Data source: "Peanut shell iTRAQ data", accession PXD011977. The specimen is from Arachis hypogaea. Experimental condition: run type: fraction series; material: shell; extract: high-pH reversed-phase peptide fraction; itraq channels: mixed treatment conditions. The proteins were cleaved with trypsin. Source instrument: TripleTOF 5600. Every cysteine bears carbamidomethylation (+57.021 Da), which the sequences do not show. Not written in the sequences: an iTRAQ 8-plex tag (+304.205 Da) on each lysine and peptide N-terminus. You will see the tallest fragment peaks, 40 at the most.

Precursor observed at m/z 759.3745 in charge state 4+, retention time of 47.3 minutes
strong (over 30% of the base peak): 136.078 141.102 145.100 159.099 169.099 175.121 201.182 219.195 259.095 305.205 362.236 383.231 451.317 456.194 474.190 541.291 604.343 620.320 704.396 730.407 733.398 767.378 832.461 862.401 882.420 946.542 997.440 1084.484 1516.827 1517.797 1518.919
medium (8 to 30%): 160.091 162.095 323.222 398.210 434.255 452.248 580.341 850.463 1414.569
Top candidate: VAEEVIFGEENVTTGASN[Deamidated]DFMQVSR
Probability: 0.85
Also possible: other (confidence 0.15)
Modified residues: deamidation on N18
Formula: C123[13C]7H204N33[15N]O47S
Bonds covered: 8 of 24
Precursor neutral mass: 3033.469 Da
Order not fixed by the main ion series: V1-E4, I6-A16, M21-S24
Matched peaks: 175.121 [y1 +R], 620.320 [y5], 767.378 [y6 +F], 882.420 [y7 +D], 997.440 [y8 +N[Deamidated]], 1084.484 [y9 +S], 733.398 [b4], 832.461 [b5 +V]